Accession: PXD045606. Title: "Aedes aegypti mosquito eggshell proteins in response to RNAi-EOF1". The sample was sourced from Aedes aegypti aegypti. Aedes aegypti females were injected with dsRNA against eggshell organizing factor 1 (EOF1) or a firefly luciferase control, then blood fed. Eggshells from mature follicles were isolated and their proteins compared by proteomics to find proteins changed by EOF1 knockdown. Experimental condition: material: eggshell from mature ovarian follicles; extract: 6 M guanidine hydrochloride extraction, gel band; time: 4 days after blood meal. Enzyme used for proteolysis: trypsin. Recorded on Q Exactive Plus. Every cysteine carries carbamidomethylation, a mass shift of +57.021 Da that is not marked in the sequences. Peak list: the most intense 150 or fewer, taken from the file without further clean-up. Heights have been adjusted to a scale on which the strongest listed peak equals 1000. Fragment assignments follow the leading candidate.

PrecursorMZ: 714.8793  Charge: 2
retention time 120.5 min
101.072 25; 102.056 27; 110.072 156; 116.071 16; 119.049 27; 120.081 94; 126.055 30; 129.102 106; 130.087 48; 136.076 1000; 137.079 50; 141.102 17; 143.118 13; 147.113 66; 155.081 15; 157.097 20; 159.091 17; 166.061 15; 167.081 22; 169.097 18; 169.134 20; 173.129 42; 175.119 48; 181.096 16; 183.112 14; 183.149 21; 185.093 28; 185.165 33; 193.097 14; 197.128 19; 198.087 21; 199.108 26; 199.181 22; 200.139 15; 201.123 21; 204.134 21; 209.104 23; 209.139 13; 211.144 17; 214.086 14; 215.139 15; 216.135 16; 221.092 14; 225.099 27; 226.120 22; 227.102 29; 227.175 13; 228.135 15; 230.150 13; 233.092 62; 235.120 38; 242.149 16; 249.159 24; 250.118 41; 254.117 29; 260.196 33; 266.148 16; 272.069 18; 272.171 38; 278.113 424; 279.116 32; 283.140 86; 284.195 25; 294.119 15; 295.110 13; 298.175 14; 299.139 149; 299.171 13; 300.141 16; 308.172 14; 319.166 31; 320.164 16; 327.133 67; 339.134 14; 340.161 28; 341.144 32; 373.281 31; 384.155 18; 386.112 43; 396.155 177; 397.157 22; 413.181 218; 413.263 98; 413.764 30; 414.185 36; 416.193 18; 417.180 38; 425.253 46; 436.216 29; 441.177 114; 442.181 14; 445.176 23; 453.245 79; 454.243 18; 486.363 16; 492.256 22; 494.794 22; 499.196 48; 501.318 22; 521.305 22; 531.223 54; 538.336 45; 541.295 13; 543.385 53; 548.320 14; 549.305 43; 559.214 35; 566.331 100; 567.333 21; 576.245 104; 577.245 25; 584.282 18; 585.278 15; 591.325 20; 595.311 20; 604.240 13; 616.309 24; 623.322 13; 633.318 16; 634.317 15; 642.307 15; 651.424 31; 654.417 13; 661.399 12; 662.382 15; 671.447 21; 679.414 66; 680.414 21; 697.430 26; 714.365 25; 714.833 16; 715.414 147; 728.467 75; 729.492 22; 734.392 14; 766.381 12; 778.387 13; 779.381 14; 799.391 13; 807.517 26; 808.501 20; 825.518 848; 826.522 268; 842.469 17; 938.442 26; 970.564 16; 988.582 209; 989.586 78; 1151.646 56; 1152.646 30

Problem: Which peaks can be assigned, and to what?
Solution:
- y1+ +K, 147.113
- y2+ +L, 260.196
- y3+ +L, 373.281
- y4+ +L, 486.363
- y5+ +G, 543.385
- y6+ +Q, 671.447
- y7+ +G, 728.467
- y8+ +P, 825.518
- y8++, 413.263
- y9+ +Y, 988.582
- y9++, 494.794
- y10+ +Y, 1151.646
- b3+ +GGY, 278.113
- b4+ +Y, 441.177
- b5+ +Y, 604.240
- y1-H2O+, 129.102
- y1-NH3+, 130.087
- y6-NH3+, 654.417
- a3+, 250.118
- a4+, 413.181
- a5+, 576.245
- int(PG), 155.081
- int(GY-CO), 193.097
- int(LL-CO), 199.181
- int(GY), 221.092
- int(LL), 227.175
- int(PGQ), 283.140
- int(GLL), 284.195
- int(YY-CO), 299.139
- int(QGL), 299.171
- int(YY), 327.133
- int(PGQG), 340.161
- int(GYY), 384.155
- int(PGQGL), 453.245
- int(PGQGLL), 566.331
- imm. Q, 101.072
- imm. Y, 136.076
- imm. Y isotope, 137.079
- b3+ isotope, 279.116
- int(YY-CO) isotope, 300.141
- y8++ isotope, 413.764
- a4+ isotope, 414.185
- b4+ isotope, 442.181
- int(PGQGLL) isotope, 567.333
- a5+ isotope, 577.245
- y8+ isotope, 826.522
- y9+ isotope, 989.586
- y10+ isotope, 1152.646

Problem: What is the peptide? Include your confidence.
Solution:
#1 GGYYYPGQGLLLK: high, 99%

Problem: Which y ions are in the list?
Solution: y1, y2, y3, y4, y5, y6, y7, y8, y9 and y10.

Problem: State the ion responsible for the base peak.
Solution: The m/z 136.076 peak is imm. Y, meaning the immonium ion of tyrosine.

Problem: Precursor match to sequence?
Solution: m/z calculated: 714.8797. Resulting error: -0.6 ppm.

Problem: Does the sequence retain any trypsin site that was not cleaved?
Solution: It has none.